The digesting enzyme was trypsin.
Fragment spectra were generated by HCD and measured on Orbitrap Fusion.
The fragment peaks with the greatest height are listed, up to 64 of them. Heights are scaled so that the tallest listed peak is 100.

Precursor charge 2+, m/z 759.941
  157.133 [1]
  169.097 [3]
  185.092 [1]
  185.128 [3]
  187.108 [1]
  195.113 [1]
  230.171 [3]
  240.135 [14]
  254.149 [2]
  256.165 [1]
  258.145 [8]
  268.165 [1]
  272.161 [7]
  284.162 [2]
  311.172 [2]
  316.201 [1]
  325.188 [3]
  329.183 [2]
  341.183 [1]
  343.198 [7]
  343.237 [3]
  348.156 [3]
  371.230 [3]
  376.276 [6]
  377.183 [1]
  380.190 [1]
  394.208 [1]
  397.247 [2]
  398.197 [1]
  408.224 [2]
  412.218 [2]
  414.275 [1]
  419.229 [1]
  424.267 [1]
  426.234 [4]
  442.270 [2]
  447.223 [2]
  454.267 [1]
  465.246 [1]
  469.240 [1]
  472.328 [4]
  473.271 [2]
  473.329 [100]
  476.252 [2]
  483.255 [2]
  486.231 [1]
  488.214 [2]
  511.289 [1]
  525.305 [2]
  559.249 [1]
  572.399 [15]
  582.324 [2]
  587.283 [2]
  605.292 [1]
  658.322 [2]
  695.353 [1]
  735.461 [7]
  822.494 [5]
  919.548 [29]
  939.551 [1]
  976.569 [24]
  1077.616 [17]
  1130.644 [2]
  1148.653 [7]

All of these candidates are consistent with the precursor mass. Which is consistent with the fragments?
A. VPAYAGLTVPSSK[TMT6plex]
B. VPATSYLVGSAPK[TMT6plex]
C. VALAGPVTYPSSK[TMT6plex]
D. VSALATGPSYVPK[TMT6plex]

Option D.

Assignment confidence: 0.99
Ion assignments: 157.133 internal-AL-CO; 169.097 b2-H2O+; 185.092 internal-PS; 185.128 internal-AL; 187.108 b2+; 230.171 tag ion; 240.135 b3-H2O+; 254.149 internal-SAL-H2O; 256.165 internal-ALA; 258.145 b3+; 272.161 internal-SAL; 343.198 internal-SALA; 343.237 a4+; 348.156 internal-PSY; 371.230 b4+; 376.276 y1+; 414.275 a5+; 442.270 b5+; 447.223 internal-PSYV; 473.329 y2+; 525.305 b6-H2O+; 572.399 y3+; 582.324 b7-H2O+; 735.461 y4+; 822.494 y5+; 919.548 y6+; 976.569 y7+; 1077.616 y8+; 1130.644 y9-H2O+; 1148.653 y9+